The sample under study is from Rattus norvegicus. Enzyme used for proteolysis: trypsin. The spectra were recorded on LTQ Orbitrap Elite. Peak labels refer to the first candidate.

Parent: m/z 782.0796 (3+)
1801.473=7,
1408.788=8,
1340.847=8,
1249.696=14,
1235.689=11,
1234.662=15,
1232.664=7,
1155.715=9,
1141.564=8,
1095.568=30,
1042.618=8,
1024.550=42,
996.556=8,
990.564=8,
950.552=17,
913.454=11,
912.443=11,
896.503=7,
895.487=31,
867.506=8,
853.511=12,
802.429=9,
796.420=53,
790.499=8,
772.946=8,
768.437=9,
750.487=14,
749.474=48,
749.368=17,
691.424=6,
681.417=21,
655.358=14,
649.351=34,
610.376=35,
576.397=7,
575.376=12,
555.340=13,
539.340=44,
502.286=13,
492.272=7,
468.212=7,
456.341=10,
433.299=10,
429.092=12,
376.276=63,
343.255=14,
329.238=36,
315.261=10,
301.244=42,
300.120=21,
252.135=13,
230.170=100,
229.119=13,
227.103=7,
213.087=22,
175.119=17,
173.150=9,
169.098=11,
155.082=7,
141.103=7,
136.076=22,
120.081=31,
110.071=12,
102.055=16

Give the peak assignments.
* 376.276 = y1 +K(+229.16)
* 539.340 = y2 +Y
* 610.376 = y3 +A
* 681.417 = y4 +A
* 950.552 = y7 +PAT
* 502.286 = b3 +(+229.16)-GQS
* 649.351 = b4 +F
* 796.420 = b5 +F
* 895.487 = b6 +V
* 1095.568 = b8 +EA
* 300.120 = internal PDS
* 468.212 = internal PDSPA
* 102.055 = imm. E
* 120.081 = imm. F
* 136.076 = imm. Y
* 230.170 = cleaved tag

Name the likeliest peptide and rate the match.
(+229.16)-GQSFFVEAPDSPATAAYK(+229.16) (prob. 99%)

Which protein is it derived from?
Cytosolic Fe-S cluster assembly factor NUBP1 (Nubp1, Q5I0L4), residues 280 to 297.

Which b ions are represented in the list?
b3, b4, b5, b6 and b8.

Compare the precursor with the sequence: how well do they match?
Calc. m/z 782.0790, error +0.7 ppm.

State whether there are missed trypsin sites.
No.